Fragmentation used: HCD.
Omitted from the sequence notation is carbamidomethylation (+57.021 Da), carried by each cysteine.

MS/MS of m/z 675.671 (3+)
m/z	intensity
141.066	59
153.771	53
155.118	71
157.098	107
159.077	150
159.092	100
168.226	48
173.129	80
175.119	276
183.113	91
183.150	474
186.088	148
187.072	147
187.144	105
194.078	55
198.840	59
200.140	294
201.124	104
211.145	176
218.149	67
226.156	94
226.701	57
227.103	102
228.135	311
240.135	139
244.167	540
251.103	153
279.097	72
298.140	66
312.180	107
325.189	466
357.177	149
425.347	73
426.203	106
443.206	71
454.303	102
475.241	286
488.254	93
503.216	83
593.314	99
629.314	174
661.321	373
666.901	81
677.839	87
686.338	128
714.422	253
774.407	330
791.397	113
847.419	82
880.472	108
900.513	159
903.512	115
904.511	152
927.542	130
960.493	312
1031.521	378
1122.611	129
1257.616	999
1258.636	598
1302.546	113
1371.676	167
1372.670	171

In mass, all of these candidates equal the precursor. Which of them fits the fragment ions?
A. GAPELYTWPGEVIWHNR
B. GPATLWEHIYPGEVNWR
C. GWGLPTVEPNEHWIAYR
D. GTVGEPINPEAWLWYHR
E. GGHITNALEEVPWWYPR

D.

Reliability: secure, 99%
Peak annotations: [(141.066, "b2-H2O"), (159.077, "b2"), (159.092, "immonium W"), (175.119, "y1"), (240.135, "b3-H2O"), (298.140, "internal-PEA"), (312.180, "y2"), (325.189, "internal-PIN"), (426.203, "b5-H2O"), (475.241, "y3"), (629.314, "y9^2+"), (661.321, "y4"), (686.338, "y10^2+"), (774.407, "y5"), (791.397, "y12^2+"), (847.419, "b9-H2O"), (960.493, "y6"), (1031.521, "y7"), (1257.616, "y9"), (1371.676, "y10"), (1372.670, "y10 iso1")]